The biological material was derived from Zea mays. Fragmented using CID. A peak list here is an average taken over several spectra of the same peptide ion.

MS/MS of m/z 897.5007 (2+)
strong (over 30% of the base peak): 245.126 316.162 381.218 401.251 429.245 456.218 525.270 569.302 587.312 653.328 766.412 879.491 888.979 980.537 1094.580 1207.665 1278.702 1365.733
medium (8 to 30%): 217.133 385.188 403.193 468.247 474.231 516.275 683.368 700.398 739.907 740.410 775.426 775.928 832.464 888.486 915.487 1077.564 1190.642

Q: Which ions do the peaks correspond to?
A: y3 381.22, y4 468.25, y5 525.27, y6 653.33, y7 766.41, y8 879.49, y9 980.54, y10 1094.58, y11 1207.67, y12 1278.70, y13 1365.73, y13^2 683.37, y14^2 739.91, y15^2 775.43, b2 245.13, b3 316.16, b4 429.25, b5 516.28, b6 587.31, b7 700.40, b9 915.49, y10-NH3 1077.56, y11-NH3 1190.64, b6-H2O 569.30, a2 217.13, a4 401.25, parent-H2O^2 888.49, parent-NH3^2 888.98, y14^2 M+1 740.41, y15^2 M+1 775.93

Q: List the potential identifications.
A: MLAISALNTLLQGSPHK
Posterior probability: 99%

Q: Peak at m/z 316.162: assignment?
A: Assignment for m/z 316.162: b3, i.e. the first 3 residues (MLA), charge 1+.

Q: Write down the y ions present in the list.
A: y3, y4, y5, y6, y7, y8, y9, y10, y11, y12, y13, y14 and y15.

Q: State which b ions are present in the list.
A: b2, b3, b4, b5, b6, b7 and b9.